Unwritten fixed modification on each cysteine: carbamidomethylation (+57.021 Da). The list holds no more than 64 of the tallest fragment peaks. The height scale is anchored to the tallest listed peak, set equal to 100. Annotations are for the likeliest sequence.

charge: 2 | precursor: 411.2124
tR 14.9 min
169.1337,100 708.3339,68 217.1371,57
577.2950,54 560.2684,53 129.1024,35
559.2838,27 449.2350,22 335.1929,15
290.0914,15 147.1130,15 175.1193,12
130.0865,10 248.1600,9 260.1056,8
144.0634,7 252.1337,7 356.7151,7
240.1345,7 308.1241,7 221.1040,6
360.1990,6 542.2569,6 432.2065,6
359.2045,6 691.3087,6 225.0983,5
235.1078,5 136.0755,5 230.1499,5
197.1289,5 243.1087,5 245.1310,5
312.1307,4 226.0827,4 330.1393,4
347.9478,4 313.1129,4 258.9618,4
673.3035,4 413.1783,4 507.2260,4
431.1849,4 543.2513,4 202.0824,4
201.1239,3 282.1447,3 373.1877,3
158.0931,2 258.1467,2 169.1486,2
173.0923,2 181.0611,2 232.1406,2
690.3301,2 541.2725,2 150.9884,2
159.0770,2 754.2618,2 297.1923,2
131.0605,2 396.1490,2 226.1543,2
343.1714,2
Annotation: y1-H2O at 129.1024; y1-NH3 at 130.0865; y1 at 147.1130; int(NS) at 202.0824; a2 at 217.1371; y2-H2O at 230.1499; int(QN) at 243.1087; b2 at 245.1310; y2 at 248.1600; int(MQ) at 260.1056; int(QNS-H2O) at 312.1307; int(QNS) at 330.1393; y3 at 335.1929; b3 at 373.1877; int(QNST) at 431.1849; y4-NH3 at 432.2065; y4 at 449.2350; y5-H2O at 559.2838; y5-NH3 at 560.2684; y5 at 577.2950; y6-H2O at 690.3301; y6-NH3 at 691.3087; y6 at 708.3339
Suggested sequence: LMQNSTK 99%
PTMs: none; Molecular formula: C33H60N10O12S; Calculated mass: 820.4113 Da; Precursor mass error: -1.3 ppm; Cleavages seen: 6 of 6; Protein: Phospholipid-transporting ATPase IB (ATP8A2, Q9NTI2); Residues: 295-301; Organism: Homo sapiens; Order taken from the database: none

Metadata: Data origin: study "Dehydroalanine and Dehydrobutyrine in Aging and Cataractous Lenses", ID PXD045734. The sample was taken from Homo sapiens. Conditions of this sample: material: lens fiber cells; extract: urea-insoluble fraction. Digestion of the proteins employed trypsin. Mass spectrometer: Q Exactive. Fragmentation method: HCD.